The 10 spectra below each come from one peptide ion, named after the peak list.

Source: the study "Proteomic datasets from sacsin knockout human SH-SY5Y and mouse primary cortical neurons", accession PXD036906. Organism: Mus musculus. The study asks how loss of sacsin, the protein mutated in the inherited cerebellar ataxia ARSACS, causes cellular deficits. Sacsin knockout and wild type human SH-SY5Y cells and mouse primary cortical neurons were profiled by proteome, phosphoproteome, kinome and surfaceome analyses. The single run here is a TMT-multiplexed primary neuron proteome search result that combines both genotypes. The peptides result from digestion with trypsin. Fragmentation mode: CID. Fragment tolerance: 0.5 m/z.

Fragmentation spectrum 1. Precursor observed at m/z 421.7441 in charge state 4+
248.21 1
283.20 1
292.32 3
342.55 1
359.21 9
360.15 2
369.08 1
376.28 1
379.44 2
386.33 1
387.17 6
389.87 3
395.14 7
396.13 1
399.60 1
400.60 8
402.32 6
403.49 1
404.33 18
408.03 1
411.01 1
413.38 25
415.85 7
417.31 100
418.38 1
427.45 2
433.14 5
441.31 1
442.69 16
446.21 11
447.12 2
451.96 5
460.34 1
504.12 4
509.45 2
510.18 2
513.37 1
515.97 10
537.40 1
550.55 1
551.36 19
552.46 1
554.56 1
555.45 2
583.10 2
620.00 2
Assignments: 359.21 -> y3 +PSR | 446.21 -> y4 +S | 292.32 -> y5++ +H | 402.32 -> b3++ +(tmt)-K(tmt)SE | 451.96 -> b4++ +V | 515.97 -> b5++ +Q | 551.36 -> b6++ +A | 442.69 -> b8+++ or b4-H2O++ | 417.31 -> precursor-H2O++++ | 360.15 -> y3 isotope | 447.12 -> y4 isotope
Possible identities:
1. (tmt)-K(tmt)SEVQAHSPSR	near certain
Formula: C66[13C]8H124N20[15N]2O22; Backbone bonds with an ion: 6 of 10; Protein match: Microtubule-associated protein 2 (Map2, P20357); Observed mass: 1682.947 Da

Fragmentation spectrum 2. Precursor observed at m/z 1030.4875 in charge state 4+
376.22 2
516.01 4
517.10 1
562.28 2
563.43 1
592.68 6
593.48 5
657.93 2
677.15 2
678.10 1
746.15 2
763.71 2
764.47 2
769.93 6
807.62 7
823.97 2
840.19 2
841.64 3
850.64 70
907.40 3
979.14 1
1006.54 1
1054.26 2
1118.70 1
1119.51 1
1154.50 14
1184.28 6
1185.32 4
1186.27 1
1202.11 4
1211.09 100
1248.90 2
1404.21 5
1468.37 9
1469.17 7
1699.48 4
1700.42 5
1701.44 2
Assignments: 562.28 -> y2 +WK(tmt) | 677.15 -> y3 +D | 1184.28 -> y7 | 592.68 -> y7++ | 1699.48 -> y11 | 850.64 -> y11++ | 1154.50 -> b21++ | 1211.09 -> b22++ +I | 1468.37 -> b26++ | 678.10 -> y3 isotope | 1185.32 -> y7 isotope
Possible identities:
1. (tmt)-ITNEPTGGSGATGNC(cam)PHLLEAIPC(cam)EEPSC(cam)YDWK(tmt)	very likely
Formula: C171[13C]8H274N44[15N]2O59S3; Backbone bonds with an ion: 5 of 32; Protein match: Thrombospondin type-1 domain-containing protein 7A (Thsd7a, Q69ZU6); Observed mass: 4117.921 Da

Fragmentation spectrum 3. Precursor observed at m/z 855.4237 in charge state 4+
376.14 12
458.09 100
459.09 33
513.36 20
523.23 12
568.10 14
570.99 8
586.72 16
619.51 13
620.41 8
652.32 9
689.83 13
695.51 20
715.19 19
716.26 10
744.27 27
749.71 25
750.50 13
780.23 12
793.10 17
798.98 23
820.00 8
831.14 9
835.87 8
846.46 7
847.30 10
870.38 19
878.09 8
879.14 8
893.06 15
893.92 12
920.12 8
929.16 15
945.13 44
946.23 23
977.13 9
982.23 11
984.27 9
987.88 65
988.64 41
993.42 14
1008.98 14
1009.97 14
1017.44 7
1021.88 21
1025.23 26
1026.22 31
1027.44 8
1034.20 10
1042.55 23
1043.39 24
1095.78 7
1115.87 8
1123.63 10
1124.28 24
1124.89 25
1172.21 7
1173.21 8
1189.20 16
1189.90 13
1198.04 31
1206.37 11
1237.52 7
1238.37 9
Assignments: 458.09 -> y4 | 570.99 -> y5 +I | 1025.23 -> y9 | 1172.21 -> y10 +F | 586.72 -> y10++ | 1017.44 -> y18++ | 1189.20 -> y21++ +PVF | 831.14 -> b6 | 945.13 -> b7 +N | 1238.37 -> b10 +PPV | 1042.55 -> b18++ | 1198.04 -> b20++ +YF | 459.09 -> y4 isotope | 946.23 -> b7 isotope
Possible identities:
1. (tmt)-VGDTNDNPPVFGQSVVEVYFPENNIPGER	very likely
Formula: C149[13C]4H229N38[15N]O50; Backbone bonds with an ion: 10 of 28; Protein match: Protocadherin 7 (Pcdh7, A0A0A6YY83); Observed mass: 3417.666 Da

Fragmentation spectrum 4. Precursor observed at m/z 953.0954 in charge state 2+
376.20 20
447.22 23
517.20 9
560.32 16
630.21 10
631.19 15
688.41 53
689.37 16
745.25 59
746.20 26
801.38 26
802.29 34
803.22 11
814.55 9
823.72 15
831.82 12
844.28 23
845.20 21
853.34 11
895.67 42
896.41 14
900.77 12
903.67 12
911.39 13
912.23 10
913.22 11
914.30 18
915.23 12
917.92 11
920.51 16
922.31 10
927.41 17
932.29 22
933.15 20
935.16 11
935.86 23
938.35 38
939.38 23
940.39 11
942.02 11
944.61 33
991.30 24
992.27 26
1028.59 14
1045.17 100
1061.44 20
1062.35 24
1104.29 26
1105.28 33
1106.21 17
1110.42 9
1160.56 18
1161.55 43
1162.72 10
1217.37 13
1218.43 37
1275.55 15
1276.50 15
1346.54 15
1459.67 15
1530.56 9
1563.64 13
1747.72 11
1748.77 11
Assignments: 376.20 -> y1 +K(tmt) | 447.22 -> y2 +A | 560.32 -> y3 +I | 631.19 -> y4 +A | 688.41 -> y5 +G | 801.38 -> y6 +I | 914.30 -> y7 +I | 1061.44 -> y8 +F | 1160.56 -> y9 +V | 1275.55 -> y10 +D | 517.20 -> b3 +(tmt)-LSS | 630.21 -> b4 +L | 745.25 -> b5 +D | 844.28 -> b6 +V | 991.30 -> b7 +F | 1104.29 -> b8 +I | 689.37 -> y5 isotope | 746.20 -> b5 isotope | 915.23 -> y7 isotope
Possible identities:
1. (tmt)-LSSLDVFIIGAIAK(tmt)	near certain
Formula: C84[13C]8H155N17[15N]2O23; Backbone bonds with an ion: 11 of 13; Protein match: Peroxisomal membrane protein PMP34 (Slc25a17, O70579); Observed mass: 1904.176 Da

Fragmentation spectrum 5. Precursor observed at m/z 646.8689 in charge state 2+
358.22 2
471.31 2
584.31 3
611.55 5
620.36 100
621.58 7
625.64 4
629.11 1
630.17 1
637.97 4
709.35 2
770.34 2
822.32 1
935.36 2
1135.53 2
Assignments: 935.36 -> y7 | 358.22 -> b1 +(tmt)-Q | 471.31 -> b2 +L | 584.31 -> b3 +I | 770.34 -> b4 +W | 637.97 -> precursor-H2O++
Possible identities:
1. (tmt)-QLIWYNAR	very likely
Formula: C58[13C]4H94N15[15N]O14; Backbone bonds with an ion: 4 of 7; Protein match: RING finger and SPRY domain-containing protein 1 (Rspry1, Q8BVR6); Observed mass: 1291.723 Da

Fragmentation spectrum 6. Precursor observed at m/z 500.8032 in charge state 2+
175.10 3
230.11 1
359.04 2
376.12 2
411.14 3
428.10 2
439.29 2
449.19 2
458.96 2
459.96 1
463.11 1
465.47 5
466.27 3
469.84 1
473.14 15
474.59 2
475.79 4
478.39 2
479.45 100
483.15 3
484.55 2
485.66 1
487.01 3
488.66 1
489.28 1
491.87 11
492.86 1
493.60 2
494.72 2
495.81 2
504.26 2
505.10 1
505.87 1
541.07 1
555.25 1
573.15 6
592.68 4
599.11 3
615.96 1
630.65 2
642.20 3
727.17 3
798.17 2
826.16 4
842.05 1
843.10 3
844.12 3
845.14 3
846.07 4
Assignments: 175.10 -> y1 +R | 359.04 -> b1 +(tmt)-E | 573.15 -> b3 +TL | 727.17 -> b5 +PG | 826.16 -> b6 +V | 411.14 -> y4-NH3 | 491.87 -> precursor-H2O++
Possible identities:
1. (tmt)-ETLPGVR	very likely
Formula: C41[13C]4H78N11[15N]O13; Backbone bonds with an ion: 4 of 6; Protein match: Methionine synthase (Mtr, A6H5Y3); Observed mass: 999.592 Da

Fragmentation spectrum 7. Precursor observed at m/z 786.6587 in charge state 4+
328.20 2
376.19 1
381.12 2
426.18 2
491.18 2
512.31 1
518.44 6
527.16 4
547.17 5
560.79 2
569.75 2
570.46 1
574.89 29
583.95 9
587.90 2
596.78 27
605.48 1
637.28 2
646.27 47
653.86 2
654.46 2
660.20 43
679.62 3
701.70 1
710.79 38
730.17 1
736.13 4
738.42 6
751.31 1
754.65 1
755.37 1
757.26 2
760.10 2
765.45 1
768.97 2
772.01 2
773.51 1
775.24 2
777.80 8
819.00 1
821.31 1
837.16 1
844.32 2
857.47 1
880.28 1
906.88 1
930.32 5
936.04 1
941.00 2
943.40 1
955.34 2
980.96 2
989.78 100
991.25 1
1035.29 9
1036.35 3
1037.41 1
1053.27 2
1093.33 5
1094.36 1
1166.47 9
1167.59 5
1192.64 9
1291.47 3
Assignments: 989.78 -> y18++ | 660.20 -> y18+++ | 738.42 -> b4 | 426.18 -> b5++ +I | 1053.27 -> b7 +DS | 527.16 -> b7++ | 1166.47 -> b8 +I | 583.95 -> b8++ | 1035.29 -> b7-H2O | 574.89 -> b8-H2O++ | 1036.35 -> b7-H2O isotope | 1167.59 -> b8 isotope
Possible identities:
1. (tmt)-DYTEIDSIPPLPLHALLAADQDTSYR	very likely
Formula: C138[13C]4H220N33[15N]O46; Backbone bonds with an ion: 4 of 25; Protein match: DmX-like protein 2 (Dmxl2, Q8BPN8); Observed mass: 3142.606 Da

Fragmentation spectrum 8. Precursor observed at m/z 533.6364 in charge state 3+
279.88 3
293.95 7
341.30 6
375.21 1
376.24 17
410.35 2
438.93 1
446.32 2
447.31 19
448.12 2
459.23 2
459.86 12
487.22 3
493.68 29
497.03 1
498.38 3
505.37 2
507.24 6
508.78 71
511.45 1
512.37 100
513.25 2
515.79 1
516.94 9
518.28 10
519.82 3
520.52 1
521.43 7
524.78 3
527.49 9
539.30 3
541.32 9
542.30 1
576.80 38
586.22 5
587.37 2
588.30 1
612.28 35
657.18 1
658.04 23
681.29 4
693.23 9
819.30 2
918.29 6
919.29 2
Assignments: 376.24 -> y1 +K(tmt) | 447.31 -> y2 +A | 518.28 -> y3 +A | 681.29 -> y4 +Y | 341.30 -> y4++ | 819.30 -> b6 | 918.29 -> b7 +V | 459.86 -> b7++ | 541.32 -> b8++ +Y | 576.80 -> b9++ +A | 612.28 -> b10++ +A | 448.12 -> y2 isotope | 919.29 -> b7 isotope
Possible identities:
1. (tmt)-QGEGFAVYAAK(tmt)	near certain
Formula: C68[13C]8H117N15[15N]2O20; Backbone bonds with an ion: 5 of 10; Protein match: Dystrophia myotonica WD repeat-containing protein (Dmwd, Q08274); Observed mass: 1597.887 Da

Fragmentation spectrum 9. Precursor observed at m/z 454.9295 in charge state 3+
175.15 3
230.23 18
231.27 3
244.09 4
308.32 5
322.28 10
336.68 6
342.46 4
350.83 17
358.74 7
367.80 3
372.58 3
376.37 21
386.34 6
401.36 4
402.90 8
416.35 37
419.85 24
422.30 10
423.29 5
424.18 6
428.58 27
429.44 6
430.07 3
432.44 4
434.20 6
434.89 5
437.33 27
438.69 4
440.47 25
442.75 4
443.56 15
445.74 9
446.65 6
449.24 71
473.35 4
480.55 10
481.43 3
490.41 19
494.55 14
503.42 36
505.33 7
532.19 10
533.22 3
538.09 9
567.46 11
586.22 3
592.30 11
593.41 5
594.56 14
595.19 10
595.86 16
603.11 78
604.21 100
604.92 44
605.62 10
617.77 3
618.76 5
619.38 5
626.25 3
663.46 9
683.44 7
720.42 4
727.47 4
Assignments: 376.37 -> y1 +K(tmt) | 490.41 -> y2 +N | 619.38 -> y3 +E | 720.42 -> y4 +T | 386.34 -> b1 +(tmt)-R | 322.28 -> b3++ +QE | 437.33 -> b5++ +TE | 494.55 -> b6++ +N | 416.35 -> y5-H2O++ | 449.24 -> precursor-H2O+++
Possible identities:
1. (tmt)-RQETENK(tmt)	near certain
Formula: C51[13C]8H101N15[15N]2O19; Backbone bonds with an ion: 5 of 6; Protein match: SH3 and multiple ankyrin repeat domains protein 2 (Shank2, Q80Z38); Observed mass: 1361.767 Da

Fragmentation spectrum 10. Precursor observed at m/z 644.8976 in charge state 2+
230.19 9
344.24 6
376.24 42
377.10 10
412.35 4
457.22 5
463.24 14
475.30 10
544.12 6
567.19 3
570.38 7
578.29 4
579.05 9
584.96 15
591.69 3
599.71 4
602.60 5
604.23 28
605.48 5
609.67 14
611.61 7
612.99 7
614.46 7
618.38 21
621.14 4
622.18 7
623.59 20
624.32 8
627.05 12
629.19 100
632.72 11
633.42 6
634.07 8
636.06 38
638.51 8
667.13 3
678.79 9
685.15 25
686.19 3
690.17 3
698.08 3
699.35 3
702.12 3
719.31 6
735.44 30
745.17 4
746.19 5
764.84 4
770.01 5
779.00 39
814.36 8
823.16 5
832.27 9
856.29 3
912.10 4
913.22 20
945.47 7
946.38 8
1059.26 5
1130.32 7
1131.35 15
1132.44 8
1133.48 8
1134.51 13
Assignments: 376.24 -> y1 +K(tmt) | 475.30 -> y2 +V | 604.23 -> y3 +E | 719.31 -> y4 +D | 832.27 -> y5 +L | 945.47 -> y6 +I | 344.24 -> b1 +(tmt)-N | 570.38 -> b3 +IL | 685.15 -> b4 +D | 814.36 -> b5 +E | 913.22 -> b6 +V | 667.13 -> b4-H2O | 636.06 -> precursor-H2O++ | 377.10 -> y1 isotope | 686.19 -> b4 isotope
Possible identities:
1. (tmt)-NILDEVK(tmt)	near certain
Formula: C52[13C]8H103N11[15N]2O17; Backbone bonds with an ion: 6 of 6; Protein match: Ras-related and estrogen-regulated growth inhibitor (Rerg, Q8R367); Observed mass: 1287.781 Da